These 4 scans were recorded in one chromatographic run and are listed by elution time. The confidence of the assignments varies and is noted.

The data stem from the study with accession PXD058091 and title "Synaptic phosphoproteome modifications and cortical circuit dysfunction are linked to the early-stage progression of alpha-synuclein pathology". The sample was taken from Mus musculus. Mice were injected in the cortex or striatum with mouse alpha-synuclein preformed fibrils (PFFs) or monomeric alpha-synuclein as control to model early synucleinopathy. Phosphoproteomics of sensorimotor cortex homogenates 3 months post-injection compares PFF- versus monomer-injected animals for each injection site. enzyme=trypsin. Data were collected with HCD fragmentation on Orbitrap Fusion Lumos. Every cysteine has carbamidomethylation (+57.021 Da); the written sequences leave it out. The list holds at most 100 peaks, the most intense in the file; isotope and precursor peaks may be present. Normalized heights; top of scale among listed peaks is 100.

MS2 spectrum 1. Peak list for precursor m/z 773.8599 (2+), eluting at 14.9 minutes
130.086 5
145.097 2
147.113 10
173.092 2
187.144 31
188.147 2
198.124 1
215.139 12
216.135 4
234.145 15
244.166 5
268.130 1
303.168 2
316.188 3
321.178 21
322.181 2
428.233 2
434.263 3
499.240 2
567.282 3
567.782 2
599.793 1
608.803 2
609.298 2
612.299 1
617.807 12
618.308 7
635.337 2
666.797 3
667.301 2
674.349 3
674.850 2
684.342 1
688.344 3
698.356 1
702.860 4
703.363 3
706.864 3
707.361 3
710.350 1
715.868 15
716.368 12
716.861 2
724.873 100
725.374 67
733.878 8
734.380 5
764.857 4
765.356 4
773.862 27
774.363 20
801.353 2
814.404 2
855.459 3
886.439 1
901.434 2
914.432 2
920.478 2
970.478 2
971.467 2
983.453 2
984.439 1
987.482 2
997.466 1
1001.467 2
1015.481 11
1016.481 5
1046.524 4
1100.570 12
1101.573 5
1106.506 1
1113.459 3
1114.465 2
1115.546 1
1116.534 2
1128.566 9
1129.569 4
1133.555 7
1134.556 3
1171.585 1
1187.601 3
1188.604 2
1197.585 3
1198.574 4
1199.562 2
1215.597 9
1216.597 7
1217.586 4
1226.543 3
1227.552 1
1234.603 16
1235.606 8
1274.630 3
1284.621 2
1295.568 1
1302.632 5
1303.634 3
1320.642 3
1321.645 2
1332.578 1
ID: TLTSGS[Phospho]RESNISSK (near certain)
Modified residues: phosphorylation on S6
Chemical formula: C58H104N19O28P
Organism: Mus musculus
Assignments: 147.113 [y1], 234.145 [y2], 321.178 [y3], 434.263 [y4], 635.337 [y6], 920.478 [y8], 1332.578 [y12], 666.797 [y12^2], 215.139 [b2], 316.188 [b3], 1113.459 [b10], 1226.543 [b11], 130.086 [y1-17], 216.135 [y2-18], 303.168 [y3-18], 1046.524 [y10-98], 1133.555 [y11-98], 567.282 [y11-98^2], 1234.603 [y12-98], 617.807 [y12-98^2], 674.349 [y13-98^2], 814.404 [b8-98], 901.434 [b9-98], 1015.481 [b10-98], 1128.566 [b11-98], 1215.597 [b12-98], 1295.568 [b12-18], 1302.632 [b13-98], 187.144 [a2], 724.873 [precursor-98^2], 764.857 [precursor-18^2], 773.862 [precursor^2], 188.147 [a2 13C], 322.181 [y3 13C], 567.782 [y11-98^2 13C], 618.308 [y12-98^2 13C], 667.301 [y12^2 13C], 674.850 [y13-98^2 13C], 725.374 [precursor-98^2 13C], 765.356 [precursor-18^2 13C], 774.363 [precursor^2 13C], 1016.481 [b10-98 13C], 1114.465 [b10 13C], 1129.569 [b11-98 13C], 1134.556 [y11-98 13C], 1216.597 [b12-98 13C], 1227.552 [b11 13C], 1235.606 [y12-98 13C], 1303.634 [b13-98 13C]

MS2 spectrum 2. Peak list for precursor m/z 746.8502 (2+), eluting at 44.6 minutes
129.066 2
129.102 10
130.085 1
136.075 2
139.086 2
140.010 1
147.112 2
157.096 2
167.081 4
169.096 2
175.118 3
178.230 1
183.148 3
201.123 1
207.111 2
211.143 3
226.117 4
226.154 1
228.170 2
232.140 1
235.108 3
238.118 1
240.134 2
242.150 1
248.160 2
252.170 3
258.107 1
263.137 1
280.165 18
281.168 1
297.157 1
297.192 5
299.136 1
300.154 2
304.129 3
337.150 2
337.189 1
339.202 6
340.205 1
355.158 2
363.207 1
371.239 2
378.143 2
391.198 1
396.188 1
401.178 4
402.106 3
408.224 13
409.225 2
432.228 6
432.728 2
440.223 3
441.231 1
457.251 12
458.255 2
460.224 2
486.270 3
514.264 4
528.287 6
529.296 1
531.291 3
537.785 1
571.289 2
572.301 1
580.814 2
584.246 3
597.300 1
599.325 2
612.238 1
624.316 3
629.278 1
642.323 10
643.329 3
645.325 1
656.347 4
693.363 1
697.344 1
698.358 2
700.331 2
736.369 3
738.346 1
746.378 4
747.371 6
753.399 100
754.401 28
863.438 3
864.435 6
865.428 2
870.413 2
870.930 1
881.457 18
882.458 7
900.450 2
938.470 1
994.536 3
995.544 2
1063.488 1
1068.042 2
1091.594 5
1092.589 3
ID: SFS[Phospho]PLQPGAAPQGR (near certain)
Modified residues: phosphorylation on S3
Chemical formula: C62H98N19O22P
Organism: Mus musculus
Assignments: 175.118 [y1], 232.140 [y2], 457.251 [y4], 528.287 [y5], 599.325 [y6], 656.347 [y7], 753.399 [y8], 881.457 [y9], 994.536 [y10], 1091.594 [y11], 235.108 [b2], 402.106 [b3], 612.238 [b5], 440.223 [y4-17], 736.369 [y8-17], 864.435 [y9-17], 537.785 [y11-17^2], 580.814 [y12-98^2], 304.129 [b3-98], 401.178 [b4-98], 514.264 [b5-98], 642.323 [b6-98], 938.470 [b10-98], 207.111 [a2], 584.246 [a5], 129.066 [int. GA], 169.096 [int. AP], 183.148 [int. PL-28], 211.143 [int. PL], 226.117 [int. QP], 240.134 [int. AAP], 242.150 [int. LQ], 297.157 [int. APQ], 339.202 [int. PLQ], 378.143 [int. S[Phospho]PL], 340.205 [int. PLQ 13C], 441.231 [y4-17 13C], 458.255 [y4 13C], 643.329 [b6-98 13C], 754.401 [y8 13C], 882.458 [y9 13C], 995.544 [y10 13C], 1092.589 [y11 13C]

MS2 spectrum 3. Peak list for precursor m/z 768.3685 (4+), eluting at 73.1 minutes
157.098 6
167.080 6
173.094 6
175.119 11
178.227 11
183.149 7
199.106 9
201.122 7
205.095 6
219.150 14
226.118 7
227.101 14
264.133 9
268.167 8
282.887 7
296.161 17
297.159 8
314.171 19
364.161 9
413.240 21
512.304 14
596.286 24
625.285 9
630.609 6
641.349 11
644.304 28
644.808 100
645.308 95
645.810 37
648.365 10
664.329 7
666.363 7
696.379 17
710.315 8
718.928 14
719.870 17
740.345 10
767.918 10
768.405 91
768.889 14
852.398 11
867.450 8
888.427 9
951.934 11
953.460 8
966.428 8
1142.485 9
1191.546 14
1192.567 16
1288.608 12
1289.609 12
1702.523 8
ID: [Acetyl]-ATVVVEATEPEPSGSIGNPAASTS[Phospho]PSLSHR (toss-up) / [Acetyl]-ATVVVEATEPEPSGSIGNPAAS[Phospho]TSPSLSHR (long shot) / [Acetyl]-ATVVVEATEPEPSGS[Phospho]IGNPAASTSPSLSHR (long shot) / [Acetyl]-ATVVVEATEPEPS[Phospho]GSIGNPAASTSPSLSHR (long shot)
Assignments for the first candidate: 175.119 [y1], 696.379 [y6], 951.934 [y19^2], 710.315 [y21^3], 314.171 [b3], 413.240 [b4], 512.304 [b5], 641.349 [b6], 953.460 [y9-98], 296.161 [b3-18]

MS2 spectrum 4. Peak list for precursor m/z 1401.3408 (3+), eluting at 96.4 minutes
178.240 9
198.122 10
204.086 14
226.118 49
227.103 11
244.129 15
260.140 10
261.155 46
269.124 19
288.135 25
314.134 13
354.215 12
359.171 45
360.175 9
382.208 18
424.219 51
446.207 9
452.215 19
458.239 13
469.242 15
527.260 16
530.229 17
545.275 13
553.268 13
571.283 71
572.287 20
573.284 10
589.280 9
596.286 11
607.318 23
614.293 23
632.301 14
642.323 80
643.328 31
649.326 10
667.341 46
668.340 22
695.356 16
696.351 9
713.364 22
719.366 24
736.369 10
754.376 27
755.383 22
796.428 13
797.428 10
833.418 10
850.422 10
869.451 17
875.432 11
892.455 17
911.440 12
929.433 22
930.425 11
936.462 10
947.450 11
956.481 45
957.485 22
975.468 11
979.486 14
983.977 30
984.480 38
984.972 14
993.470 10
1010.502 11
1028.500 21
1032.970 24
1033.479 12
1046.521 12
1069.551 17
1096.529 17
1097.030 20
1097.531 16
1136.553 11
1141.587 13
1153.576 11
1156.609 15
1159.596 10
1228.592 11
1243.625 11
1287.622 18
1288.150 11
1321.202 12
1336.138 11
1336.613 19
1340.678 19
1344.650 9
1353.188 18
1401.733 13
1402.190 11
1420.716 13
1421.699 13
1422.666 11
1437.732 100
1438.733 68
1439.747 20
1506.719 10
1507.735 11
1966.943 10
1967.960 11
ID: TWAVSSVDTVLSPTSPGNLPQPES[Phospho]FSPPSSISNIAFYNK (likely) / TWAVSSVDTVLSPTSPGNLPQPESFS[Phospho]PPSSISNIAFYNK (long shot)
Organism: Mus musculus
Assignments for the first candidate: 261.155 [y2], 424.219 [y3], 571.283 [y4], 642.323 [y5], 869.451 [y7], 956.481 [y8], 1069.551 [y9], 1156.609 [y10], 1243.625 [y11], 1340.678 [y12], 1437.732 [y13], 719.366 [y13^2], 1032.970 [y18^2], 1287.622 [y23^2], 1336.138 [y24^2], 288.135 [b2], 359.171 [b3], 458.239 [b4], 545.275 [b5], 632.301 [b6], 947.450 [b9], 1046.521 [b10], 1159.596 [b11], 244.129 [y2-17], 1420.716 [y13-17], 1507.735 [y14-17], 754.376 [y14-17^2], 1966.943 [y18-98], 983.977 [y18-98^2], 1096.529 [y20-98^2], 527.260 [b5-18], 614.293 [b6-18], 713.364 [b7-18], 929.433 [b9-18], 1028.500 [b10-18], 1141.587 [b11-18], 260.140 [a2], 198.122 [int. PQ-28], 226.118 [int. PQ], 227.103 [int. PE], 269.124 [int. PGN], 382.208 [int. PGNL], 452.215 [int. PQPE], 607.318 [int. PGNLPQ], 360.175 [b3 13C], 572.287 [y4 13C], 643.328 [y5 13C], 957.485 [y8 13C], 984.480 [y18-98^2 13C], 1033.479 [y18^2 13C], 1097.030 [y20-98^2 13C], 1097.531 [y20-98^2 13C2], 1438.733 [y13 13C], 1439.747 [y13 13C2], 1967.960 [y18-98 13C]